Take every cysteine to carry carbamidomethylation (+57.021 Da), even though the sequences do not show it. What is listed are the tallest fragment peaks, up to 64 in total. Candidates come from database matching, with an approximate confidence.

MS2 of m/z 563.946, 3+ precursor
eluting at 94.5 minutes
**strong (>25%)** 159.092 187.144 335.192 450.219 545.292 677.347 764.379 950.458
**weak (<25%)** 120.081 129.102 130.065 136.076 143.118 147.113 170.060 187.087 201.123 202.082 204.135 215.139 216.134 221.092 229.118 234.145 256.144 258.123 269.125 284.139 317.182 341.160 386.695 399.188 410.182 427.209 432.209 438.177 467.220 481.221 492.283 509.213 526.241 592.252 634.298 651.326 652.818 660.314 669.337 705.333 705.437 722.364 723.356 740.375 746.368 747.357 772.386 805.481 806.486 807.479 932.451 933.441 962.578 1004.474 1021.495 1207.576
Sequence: TINGPWAWSNIDTSK
ID confidence: firm, 99%
Elemental formula: C76H112N20O24
Bonds covered: 11 of 14
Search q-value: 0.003
Source protein: Maltose/maltodextrin-binding periplasmic protein (malE, P0AEX9)
Residues whose order the peaks leave open: T1-I2, N3-G4, N10-I11
Matched peaks: 764.379 (y7), 187.144 (a2), 335.192 (y3), 950.458 (y8), 677.347 (y6), 450.219 (y4), 545.292 (y5-H2O), 1021.495 (y9), 234.145 (y2), 722.364 (b7-H2O), 215.139 (b2), 147.113 (y1), 467.220 (y8-NH3++), 129.102 (y1-H2O), 740.375 (b7), 284.139 (internal PW), 932.451 (y8-H2O), 229.118 (internal ID), 652.818 (y11++), 747.357 (y7-NH3), 746.368 (y7-H2O), 651.326 (b6-H2O), 201.123 (internal ID-CO), 256.144 (internal PW-CO), 432.209 (y4-H2O), 660.314 (y6-NH3), 269.125 (internal NGP), 341.160 (internal GPW), 317.182 (y3-H2O), 216.134 (y2-H2O), 1004.474 (y9-NH3), 669.337 (b6), 202.082 (internal SN), 1207.576 (y10), 258.123 (internal WA)

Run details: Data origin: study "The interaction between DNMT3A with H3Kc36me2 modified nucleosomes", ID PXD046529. The material is from Homo sapiens. Conditions of this sample: material: recombinant DNMT3A1 (1-427) in complex with H3Kc36me2 nucleosomes; treatment: EDC/sulfo-NHS cross-linking; extract: gel bands above DNMT3A1 1-427, tryptic digest. Peptides were produced with trypsin as the protease. Instrument: Orbitrap Fusion Lumos.